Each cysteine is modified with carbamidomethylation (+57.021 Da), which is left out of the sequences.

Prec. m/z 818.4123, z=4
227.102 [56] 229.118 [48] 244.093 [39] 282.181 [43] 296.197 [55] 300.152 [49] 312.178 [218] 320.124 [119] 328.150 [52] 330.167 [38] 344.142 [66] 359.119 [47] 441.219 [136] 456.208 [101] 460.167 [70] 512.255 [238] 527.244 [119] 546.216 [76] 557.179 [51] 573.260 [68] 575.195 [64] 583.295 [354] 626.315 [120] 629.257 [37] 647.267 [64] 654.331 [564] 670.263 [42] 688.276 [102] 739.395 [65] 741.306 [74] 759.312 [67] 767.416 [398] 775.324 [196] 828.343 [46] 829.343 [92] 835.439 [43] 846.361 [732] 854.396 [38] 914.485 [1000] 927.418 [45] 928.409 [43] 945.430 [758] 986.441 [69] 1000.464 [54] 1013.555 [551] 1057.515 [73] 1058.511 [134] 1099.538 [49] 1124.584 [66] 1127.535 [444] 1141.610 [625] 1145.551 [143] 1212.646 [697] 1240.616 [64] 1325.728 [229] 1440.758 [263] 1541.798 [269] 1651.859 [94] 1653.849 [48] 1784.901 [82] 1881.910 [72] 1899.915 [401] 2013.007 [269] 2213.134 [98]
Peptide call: FGDPETQAVLSLLDDQTDLAQVFLAAAEHR
Confidence: 99%
Modifications: none; Calculated mass: 3269.6204 Da; Intensity explained: 91%; Backbone bonds with an ion: 25 of 29; Protein match: Bifunctional purine biosynthetic protein ADE5,7 (ADE57, P07244); Neutral mass: 3269.620 Da; Order not fixed by the main ion series: F1-D3, P4-E5, H29-R30
Fragment assignments:
ion	m/z
y(8)	914.49
b(9)	945.43
b(8)	846.36
y(11)	1212.65
y(10)	1141.61
y(6)	654.33
y(9)	1013.56
b(11)-H2O	1127.54
y(17)	1899.92
y(7)	767.42
y(5)	583.30
y(14)	1541.80
y(18)	2013.01
y(13)	1440.76
y(4)	512.26
y(12)	1325.73
y(2)	312.18
b(7)	775.32
b(11)	1145.55
y(3)	441.22
b(10)	1058.51
internal-PETQAV	626.32
internal-PETQA	527.24
b(3)	320.12
internal-PETQ	456.21
y(20)	2213.13
y(15)-H2O	1651.86
b(8)-NH3	829.34
y(16)	1784.90
b(5)	546.22
y(17)-H2O	1881.91
internal-DDQT	460.17
y(10)-NH3	1124.58
b(12)-H2O	1240.62
b(6)	647.27
internal-PE	227.10
internal-PET	328.15
internal-LD	229.12
internal-DDQ	359.12
b(8)-H2O	828.34
b(9)-H2O	927.42
b(9)-NH3	928.41
y(15)++	835.44
internal-DQ	244.09
internal-TDL	330.17
b(6)-H2O	629.26

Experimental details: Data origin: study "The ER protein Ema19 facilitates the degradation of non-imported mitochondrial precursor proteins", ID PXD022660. The study covers Chlamydomonas reinhardtii and Saccharomyces cerevisiae. Yeast grown in full glucose medium, glass-bead lysis, GFP-Trap pull-down, on-bead trypsin digest, C18 stage tips; 30 cm C18 column, 90 min gradient, Q Exactive HF, data-dependent top15 HCD. Sample details: material: cell lysate; medium: full medium with 2% glucose; extract: GFP-Trap co-immunoprecipitation, on-bead tryptic digest. Protease: trypsin. Analysis was carried out on Q Exactive HF. Multiply charged fragments may be listed at their singly charged m/z, since the data were charge-deconvoluted.